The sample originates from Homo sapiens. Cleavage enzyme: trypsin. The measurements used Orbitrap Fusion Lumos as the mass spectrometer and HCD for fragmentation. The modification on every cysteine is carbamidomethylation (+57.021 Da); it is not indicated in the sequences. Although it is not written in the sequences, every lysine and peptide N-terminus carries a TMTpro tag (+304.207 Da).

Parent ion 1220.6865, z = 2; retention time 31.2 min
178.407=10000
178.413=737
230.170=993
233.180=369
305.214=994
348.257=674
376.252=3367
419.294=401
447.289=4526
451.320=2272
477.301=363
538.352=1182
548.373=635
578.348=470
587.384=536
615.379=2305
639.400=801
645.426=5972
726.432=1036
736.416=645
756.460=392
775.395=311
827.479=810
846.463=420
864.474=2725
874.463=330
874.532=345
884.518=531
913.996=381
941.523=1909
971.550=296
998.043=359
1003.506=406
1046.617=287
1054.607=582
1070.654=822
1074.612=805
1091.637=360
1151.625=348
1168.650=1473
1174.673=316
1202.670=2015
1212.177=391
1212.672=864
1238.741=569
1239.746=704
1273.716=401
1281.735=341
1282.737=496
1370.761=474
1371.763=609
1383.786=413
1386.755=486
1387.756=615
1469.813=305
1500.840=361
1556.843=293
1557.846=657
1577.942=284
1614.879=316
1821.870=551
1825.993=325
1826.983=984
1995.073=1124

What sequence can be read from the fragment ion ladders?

The neutral mass calculated from the precursor m/z 1220.6865 and charge 2+ is 2439.358 Da.

y ions read from the C-terminal end; the starting point is water plus a proton (19.018):
y1 451.320: +432.302 = K(+304.21)
y2 538.352: +87.032 = S
y3 639.400: +101.048 = T
y4 726.432: +87.032 = S
y5 827.479: +101.047 = T
y6 941.523: +114.044 = N
y7 1054.607: +113.084 = L/I
y8 1168.650: +114.043 = N
y9 1281.735: +113.085 = L/I
y11 1469.813: +188.078 = possibly G + M, or S + T
y12 1556.843: +87.030 = S
y 1825.993: +269.150 = a stretch of undetermined residues
Between the last y ion and the whole peptide (MH+): 614.37 = a stretch of undetermined residues

b ions, from the N-terminus, starting at a proton (1.007):
b1 376.252: +375.245 = A with the terminal +304.21
b2 447.289: +71.037 = A
b4 615.379: +168.090 = possibly A + P
b 884.518: +269.139 = a stretch of undetermined residues
b 971.550: +87.032 = S
b 1386.755: +415.205 = a stretch of undetermined residues

That gives AA[gap 168.090][gap 269.139]S[gap 188.078]LNLNTSTSK; these steps do not settle the rest. L is written for L/I.

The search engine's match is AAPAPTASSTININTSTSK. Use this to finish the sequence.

168.090 Da is PA, whose residues add up to 168.090.
269.139 Da is PTA, whose residues add up to 269.138.
188.078 Da is ST, whose residues add up to 188.080.
The peptide's calculated mass is 2439.347 Da.

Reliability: 99%
Fragment assignments:
305.214	cleaved tag
348.257	a1
376.252	b1
419.294	a2
447.289	b2
451.320	y1
538.352	y2
587.384	a4
615.379	b4
639.400	y3
726.432	y4
827.479	y5
884.518	b7
941.523	y6
971.550	b8
1054.607	y7
1151.625	y8-NH3
1168.650	y8
1212.177	parent-NH3 2+
1212.672	parent-NH3 2+ M+1
1281.735	y9
1282.737	y9 M+1
1386.755	b12
1387.756	b12 M+1
1469.813	y11
1556.843	y12
1825.993	y15